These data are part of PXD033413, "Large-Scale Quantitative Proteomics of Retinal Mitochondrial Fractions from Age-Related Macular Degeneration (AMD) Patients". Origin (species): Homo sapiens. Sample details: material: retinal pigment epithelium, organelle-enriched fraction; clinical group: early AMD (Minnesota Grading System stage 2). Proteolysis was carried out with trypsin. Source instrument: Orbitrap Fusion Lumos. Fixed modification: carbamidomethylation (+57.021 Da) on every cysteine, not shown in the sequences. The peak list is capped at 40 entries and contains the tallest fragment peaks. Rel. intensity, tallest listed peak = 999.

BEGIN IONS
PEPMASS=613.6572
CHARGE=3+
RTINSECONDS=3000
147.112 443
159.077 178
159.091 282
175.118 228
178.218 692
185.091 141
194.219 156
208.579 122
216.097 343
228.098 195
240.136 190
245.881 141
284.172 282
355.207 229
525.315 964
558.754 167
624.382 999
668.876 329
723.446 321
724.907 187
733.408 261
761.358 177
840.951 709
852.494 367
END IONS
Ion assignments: y1 (147.112), b2 (159.077), int(SQ) (216.097), b3-H2O (228.098), y2 (284.172), y3 (355.207), y5 (525.315), b10^2+ (558.754), y6 (624.382), y12^2+ (668.876), y7 (723.446), y13^2+ (733.408), y15^2+ (840.951), y8 (852.494)
Peptide: GTSQENIEKEVVGIAHK
Reliability: very high
PTMs: none | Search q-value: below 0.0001 | Protein: Phytanoyl-CoA dioxygenase, peroxisomal (PHYH, O14832) | Position in protein: 294-310 | Precursor neutral mass: 1837.950 Da | Order taken from the database: G1-T2, S3-Q4, N6-K9, G13-I14